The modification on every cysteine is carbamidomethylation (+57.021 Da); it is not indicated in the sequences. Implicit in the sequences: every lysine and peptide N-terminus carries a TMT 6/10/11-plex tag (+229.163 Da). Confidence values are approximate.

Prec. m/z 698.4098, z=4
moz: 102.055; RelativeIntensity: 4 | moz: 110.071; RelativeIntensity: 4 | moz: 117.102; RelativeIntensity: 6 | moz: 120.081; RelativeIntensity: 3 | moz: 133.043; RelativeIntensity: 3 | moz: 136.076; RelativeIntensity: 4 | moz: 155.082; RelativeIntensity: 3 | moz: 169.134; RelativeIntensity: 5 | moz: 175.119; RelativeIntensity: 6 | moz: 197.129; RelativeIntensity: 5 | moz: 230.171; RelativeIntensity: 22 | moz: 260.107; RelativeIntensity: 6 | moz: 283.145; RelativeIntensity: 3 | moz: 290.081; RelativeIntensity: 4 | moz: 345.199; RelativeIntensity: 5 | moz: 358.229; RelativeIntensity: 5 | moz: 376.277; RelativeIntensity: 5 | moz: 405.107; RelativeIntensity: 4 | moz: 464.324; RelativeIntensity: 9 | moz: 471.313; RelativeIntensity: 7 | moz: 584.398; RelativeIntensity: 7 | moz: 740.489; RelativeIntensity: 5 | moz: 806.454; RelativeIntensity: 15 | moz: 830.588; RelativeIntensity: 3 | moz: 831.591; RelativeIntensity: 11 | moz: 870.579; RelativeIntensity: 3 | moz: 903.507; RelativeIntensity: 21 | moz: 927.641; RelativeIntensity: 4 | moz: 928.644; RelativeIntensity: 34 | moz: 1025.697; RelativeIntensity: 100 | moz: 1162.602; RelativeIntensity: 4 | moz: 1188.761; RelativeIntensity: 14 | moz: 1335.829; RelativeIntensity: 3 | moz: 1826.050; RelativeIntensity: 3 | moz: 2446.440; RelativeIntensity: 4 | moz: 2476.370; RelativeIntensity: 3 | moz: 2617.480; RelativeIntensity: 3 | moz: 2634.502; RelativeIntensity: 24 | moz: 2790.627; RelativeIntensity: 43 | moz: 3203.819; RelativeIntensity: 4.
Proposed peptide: N(deam)DTKEDVFVHQTAIKK, 50%
Observed mass: 2789.610 Da
Matched peaks: p at 2790.627, intact tag at 230.171, y1 at 376.277, b1 at 345.199, b6 at 1162.602, imm. E at 102.055, y15 at 2446.440, imm. H at 110.071, imm. F at 120.081

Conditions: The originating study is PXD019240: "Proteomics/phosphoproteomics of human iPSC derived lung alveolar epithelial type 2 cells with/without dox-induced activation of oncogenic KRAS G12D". Sample origin: Homo sapiens. The sample: strain: iPSC line with NKX2-1 GFP and SFTPC tdTomato reporters; material: iPSC-derived alveolar epithelial type 2 cells; genotype: doxycycline-inducible KRAS G12D in AAVS1; extract: whole proteome; tmt mix: doxycycline vs vehicle. Proteins were digested with trypsin. The mass spectrometer used for acquisition was Q Exactive HF-X. Charge deconvolution was applied to those fragments whose charge was readable.